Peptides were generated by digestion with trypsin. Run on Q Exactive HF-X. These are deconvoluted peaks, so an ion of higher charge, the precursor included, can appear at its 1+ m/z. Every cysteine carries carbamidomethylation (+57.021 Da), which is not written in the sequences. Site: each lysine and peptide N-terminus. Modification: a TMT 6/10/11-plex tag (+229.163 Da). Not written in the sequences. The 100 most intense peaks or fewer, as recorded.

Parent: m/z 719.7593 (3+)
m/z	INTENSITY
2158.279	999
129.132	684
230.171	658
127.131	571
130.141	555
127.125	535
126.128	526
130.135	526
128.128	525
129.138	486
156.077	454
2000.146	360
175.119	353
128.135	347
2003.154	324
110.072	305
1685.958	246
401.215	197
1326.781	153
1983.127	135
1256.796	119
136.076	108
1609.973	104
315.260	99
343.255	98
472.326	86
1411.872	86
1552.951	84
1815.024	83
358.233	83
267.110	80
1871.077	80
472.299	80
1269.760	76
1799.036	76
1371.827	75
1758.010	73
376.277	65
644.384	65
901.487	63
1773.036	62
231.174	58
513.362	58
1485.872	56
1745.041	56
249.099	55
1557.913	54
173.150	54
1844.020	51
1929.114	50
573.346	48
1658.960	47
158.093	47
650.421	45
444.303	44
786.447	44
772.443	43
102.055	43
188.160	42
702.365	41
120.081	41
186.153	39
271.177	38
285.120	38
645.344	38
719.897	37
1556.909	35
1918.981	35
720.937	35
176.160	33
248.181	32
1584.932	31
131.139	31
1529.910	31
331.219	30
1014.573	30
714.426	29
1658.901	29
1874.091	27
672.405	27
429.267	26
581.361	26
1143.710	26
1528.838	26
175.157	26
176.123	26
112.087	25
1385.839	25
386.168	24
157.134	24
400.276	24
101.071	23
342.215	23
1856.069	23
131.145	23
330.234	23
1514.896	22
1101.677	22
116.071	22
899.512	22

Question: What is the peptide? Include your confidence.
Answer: IETAQELKNAEIALR (high, 99%)

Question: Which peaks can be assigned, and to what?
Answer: 129.132 [reporter]; 230.171 [cleaved tag]; 127.131 [reporter]; 130.141 [reporter]; 127.125 [reporter]; 126.128 [reporter]; 130.135 [reporter]; 128.128 [reporter]; 129.138 [reporter]; 175.119 [y1+]; 128.135 [reporter]; 1685.958 [b11+]; 1256.796 [y9+]; 315.260 [a1+]; 343.255 [b1+]; 472.326 [y4+]; 1815.024 [y14+]; 472.299 [b2+]; 1799.036 [b12+]; 1371.827 [b8+]; 644.384 [b4+]; 901.487 [b6+]; 231.174 [cleaved tag M+1]; 1485.872 [b9+]; 1557.913 [b10+ M+1]; 573.346 [b3+]; 158.093 [y1-NH3+]; 444.303 [a2+]; 786.447 [y7+]; 772.443 [b5+]; 102.055 [Imm-E]; 271.177 [y2-NH3+]; 1556.909 [b10+]; 1584.932 [y12+]; 131.139 [reporter]; 1014.573 [b7+]; 672.405 [y6+]; 1143.710 [y8+]; 176.123 [y1+ M+1]; 112.087 [Imm-R-NH3]; 1385.839 [y10+]; 101.071 [Imm-Q]; 342.215 [y3-NH3+]; 131.145 [reporter]

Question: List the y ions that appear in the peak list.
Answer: y1, y4, y6, y7, y8, y9, y10, y12 and y14.

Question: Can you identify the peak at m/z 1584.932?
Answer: m/z 1584.932 is assigned as y12+, that is, the last 12 residues (AQELKNAEIALR), charge 1+.

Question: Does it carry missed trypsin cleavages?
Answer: No cut occurred after K8, so the count is 1.